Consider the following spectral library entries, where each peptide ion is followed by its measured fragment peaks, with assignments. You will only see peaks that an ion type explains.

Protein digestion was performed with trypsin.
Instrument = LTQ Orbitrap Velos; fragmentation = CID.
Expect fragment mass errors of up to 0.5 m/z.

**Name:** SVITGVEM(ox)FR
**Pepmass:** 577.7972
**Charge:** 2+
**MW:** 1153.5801
m/z,RA,ion
187.12,66,b2
300.13,105,b3
322.13,68,y2
383.28,49,b4-18
401.23,167,b4
428.09,91,y7^2
440.21,67,b5-18
458.14,51,b5
469.21,95,y3
475.83,141,y8-18^2
484.80,999,y8^2
529.39,43,a6
539.35,104,b6-18
557.30,147,b6
568.78,350,precursor-18^2
598.24,437,y4
599.22,76,y4 iso1
686.33,48,b7
697.33,188,y5
698.43,33,y5 iso1
754.33,644,y6
755.34,129,y6 iso1
833.35,51,b8
855.38,685,y7
856.36,137,y7 iso1
968.43,202,y8
969.44,56,y8 iso1
980.46,43,b9
Conf.: almost certain

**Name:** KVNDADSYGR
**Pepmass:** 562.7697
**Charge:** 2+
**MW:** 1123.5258
m/z,RA,ion
175.13,65,y1
440.28,95,b4-17 or y8-18^2
457.20,278,b4
458.22,64,b4 iso1
482.22,640,y4
483.25,132,y4 iso1
528.38,335,b5
554.08,822,precursor-18^2
597.34,220,y5
598.33,62,y5 iso1
626.27,92,b6-17
643.27,323,b6
644.32,76,b6 iso1
668.27,668,y6
669.23,149,y6 iso1
783.32,270,y7
784.28,63,y7 iso1
897.33,999,y8
898.30,367,y8 iso1
996.43,594,y9
997.42,265,y9 iso1
Conf.: almost certain

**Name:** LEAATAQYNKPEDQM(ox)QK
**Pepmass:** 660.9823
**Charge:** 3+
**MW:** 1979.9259
m/z,RA,ion
215.14,49,a2
243.07,71,b2
333.21,27,y5^2
446.38,52,y7^2
510.41,31,y8^2
550.36,36,y4
567.44,34,y9^2
649.03,128,y10^2
713.06,105,y11^2
748.56,204,y12^2
799.11,303,y13^2
834.58,245,y14^2
861.19,130,y15-18^2
870.14,999,y15^2
891.56,44,y7
934.66,93,y16^2
Conf.: almost certain

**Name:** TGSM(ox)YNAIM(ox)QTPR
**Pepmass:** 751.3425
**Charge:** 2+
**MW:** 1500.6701
m/z,RA,ion
393.15,122,b4
501.23,309,y4
528.18,130,a5
538.25,122,b5-18
628.76,468,y10^2
648.33,999,y5
649.42,279,y5 iso1
670.32,139,b6
672.36,213,y11^2
724.28,213,b7-17
742.55,335,precursor-18^2
761.37,307,y6
762.36,130,y6 iso1
832.41,400,y7
837.28,187,b8-17
854.36,214,b8
946.37,555,y8
947.38,226,y8 iso1
1001.48,141,b9
1109.49,333,y9
1110.56,218,y9 iso1
1230.35,202,b11
Conf.: almost certain